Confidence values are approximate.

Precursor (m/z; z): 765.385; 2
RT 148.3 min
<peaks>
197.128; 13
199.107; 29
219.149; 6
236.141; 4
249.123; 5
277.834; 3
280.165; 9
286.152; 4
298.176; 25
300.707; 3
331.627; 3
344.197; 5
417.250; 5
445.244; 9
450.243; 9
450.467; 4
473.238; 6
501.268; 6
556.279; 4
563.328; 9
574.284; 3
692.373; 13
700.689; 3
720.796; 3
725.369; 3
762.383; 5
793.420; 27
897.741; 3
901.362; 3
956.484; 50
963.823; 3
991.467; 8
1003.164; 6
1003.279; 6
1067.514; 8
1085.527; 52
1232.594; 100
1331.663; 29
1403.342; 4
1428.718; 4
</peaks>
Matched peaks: 1232.594 [y9], 1085.527 [y8], 956.484 [y7], 1331.663 [y10], 199.107 [b2], 793.420 [y6], 298.176 [b3], 692.373 [y5], 197.128 [int. PV], 450.243 [y3], 280.165 [b3-H2O], 563.328 [y4], 445.244 [b4], 1067.514 [y8-H2O], 473.238 [int. PVFE], 417.250 [a4], 344.197 [int. PVF], 1428.718 [y11], 286.152 [y2-NH3], 556.279 [b5-H2O], 574.284 [b5]
First choice: TPVFEYTELFQR, 0.99
PTMs: none | Formula: C72H104N16O21 | Matched intensity: 84% | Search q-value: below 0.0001 | Species: Chlorobaculum tepidum

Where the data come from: The material is from Chlorobaculum tepidum TLS. Sample details: material: whole cell lysate; time: 40 hours post incubation. Digested with trypsin. Peptides were fragmented with HCD.